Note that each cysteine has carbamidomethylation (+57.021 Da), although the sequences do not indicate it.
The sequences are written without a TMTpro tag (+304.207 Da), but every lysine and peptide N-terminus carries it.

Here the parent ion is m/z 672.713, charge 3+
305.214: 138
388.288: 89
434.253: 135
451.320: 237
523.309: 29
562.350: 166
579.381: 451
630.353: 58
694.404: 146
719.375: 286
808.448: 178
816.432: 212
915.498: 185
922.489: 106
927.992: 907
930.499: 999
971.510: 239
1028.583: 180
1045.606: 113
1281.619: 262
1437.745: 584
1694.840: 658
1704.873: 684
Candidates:
* EGRWVIYNDQK (very high, 99%)
Mods: only the fixed ones
Elemental formula: C79[13C]14H144N20[15N]4O25
Share of listed intensity explained: 47%
Cleavages seen: 6 of 10
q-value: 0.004
Source protein: Ubiquitin carboxyl-terminal hydrolase 5 (USP5, P45974)
Residues: 826-836
Organism: Homo sapiens
Order taken from the database: G2-I6
Interpreted peaks:
ion	m/z
tag ion	305.214
b1	434.253
y1	451.320
b6 2+	523.309
y2-NH3	562.350
y2	579.381
b3-NH3	630.353
y3	694.404
b9 2+	719.375
y4	808.448
b4-NH3	816.432
b5-NH3	915.498
y5	971.510
b6-NH3	1028.583
b6	1045.606
b9	1437.745

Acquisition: Taxon: Homo sapiens. Recorded for this sample: run type: fraction series; extract: whole proteome (no phospho-enrichment); tmt channels: vehicle (DMSO) or ALK inhibitor (AL1), monoculture or coculture with fibroblasts, 4 replicates each; fraction: 17. Protease used: trypsin. Acquisition instrument: Q Exactive.